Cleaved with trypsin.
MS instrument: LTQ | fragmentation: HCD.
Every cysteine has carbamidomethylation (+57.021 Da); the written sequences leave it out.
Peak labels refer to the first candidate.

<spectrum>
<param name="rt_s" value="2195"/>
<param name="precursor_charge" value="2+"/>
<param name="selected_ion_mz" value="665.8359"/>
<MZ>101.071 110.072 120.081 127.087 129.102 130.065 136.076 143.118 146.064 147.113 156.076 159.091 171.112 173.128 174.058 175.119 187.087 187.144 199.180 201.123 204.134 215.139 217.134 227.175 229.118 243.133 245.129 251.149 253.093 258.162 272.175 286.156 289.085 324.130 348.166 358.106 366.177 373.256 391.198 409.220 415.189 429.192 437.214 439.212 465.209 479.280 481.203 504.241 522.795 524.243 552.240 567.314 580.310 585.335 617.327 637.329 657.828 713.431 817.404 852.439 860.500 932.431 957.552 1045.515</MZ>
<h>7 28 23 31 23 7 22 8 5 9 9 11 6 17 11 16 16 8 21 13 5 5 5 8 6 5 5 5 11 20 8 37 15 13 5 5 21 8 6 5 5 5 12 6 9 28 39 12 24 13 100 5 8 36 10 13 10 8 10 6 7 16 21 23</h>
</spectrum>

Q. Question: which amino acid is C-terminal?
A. Lysine, written K.

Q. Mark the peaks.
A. y1 +K = 147.113, y2 +G = 204.134, y5 +GQD = 504.241, y6 +L = 617.327, y8 +AE = 817.404, y9 +D = 932.431, y10 +L = 1045.515, b2 +VW = 286.156, y1-H2O = 129.102, a2 = 258.162, imm Q = 101.071, imm W = 159.091

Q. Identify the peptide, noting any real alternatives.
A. VWLDAELGQDGK
How sure: very strong, 99%

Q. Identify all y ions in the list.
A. y1, y2, y5, y6, y8, y9 and y10.

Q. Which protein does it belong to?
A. Quinolinate synthase, chloroplastic (QS, Q9FGS4), residues 136 to 147 (other genes whose proteins hold it: 1).

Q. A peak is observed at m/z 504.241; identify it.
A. That peak, m/z 504.241, is y5: the last 5 residues (GQDGK), charge 1+.

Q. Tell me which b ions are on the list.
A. b2.